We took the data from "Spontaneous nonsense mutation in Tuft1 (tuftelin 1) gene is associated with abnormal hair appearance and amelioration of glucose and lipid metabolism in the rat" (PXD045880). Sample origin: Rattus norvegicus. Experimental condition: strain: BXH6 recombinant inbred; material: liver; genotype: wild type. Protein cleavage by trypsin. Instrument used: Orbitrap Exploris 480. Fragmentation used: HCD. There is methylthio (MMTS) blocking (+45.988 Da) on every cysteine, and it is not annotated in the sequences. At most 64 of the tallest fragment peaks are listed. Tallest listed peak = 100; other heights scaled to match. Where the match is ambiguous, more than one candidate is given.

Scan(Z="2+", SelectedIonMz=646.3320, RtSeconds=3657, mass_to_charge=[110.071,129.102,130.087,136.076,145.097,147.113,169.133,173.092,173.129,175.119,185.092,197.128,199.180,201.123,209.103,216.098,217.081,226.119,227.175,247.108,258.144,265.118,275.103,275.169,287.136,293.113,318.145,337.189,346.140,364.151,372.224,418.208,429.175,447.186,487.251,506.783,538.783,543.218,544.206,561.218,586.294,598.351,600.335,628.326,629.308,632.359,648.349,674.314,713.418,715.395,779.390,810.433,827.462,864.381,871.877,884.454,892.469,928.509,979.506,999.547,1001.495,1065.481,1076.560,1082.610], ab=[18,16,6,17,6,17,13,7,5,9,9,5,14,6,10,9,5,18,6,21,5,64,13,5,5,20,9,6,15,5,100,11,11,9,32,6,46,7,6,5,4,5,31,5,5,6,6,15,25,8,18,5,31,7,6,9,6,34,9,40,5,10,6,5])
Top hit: EYATNLLDPQK [99%]
Modifications: none
Protein match: Solute carrier family 43, member 1 (Slc43a1, A0A8I6A4J7)
Precursor neutral mass: 1290.649 Da
Peak identities:
ion	m/z
y1	147.113
y2	275.169
y3	372.224
y4	487.251
y5	600.335
y6	713.418
y7	827.462
y8	928.509
y9	999.547
b2	293.113
b3	364.151
y1-H2O	129.102
y1-NH3	130.087
y2-NH3	258.144
y7-NH3	810.433
b2-H2O	275.103
b3-H2O	346.140
b4-H2O	447.186
b6-H2O	674.314
a2	265.118
int AT-CO	145.097
int AT	173.092
int LL-CO	199.180
int TN	216.098
int PQ	226.119
int LL	227.175
int ATN	287.136
Y immonium	136.076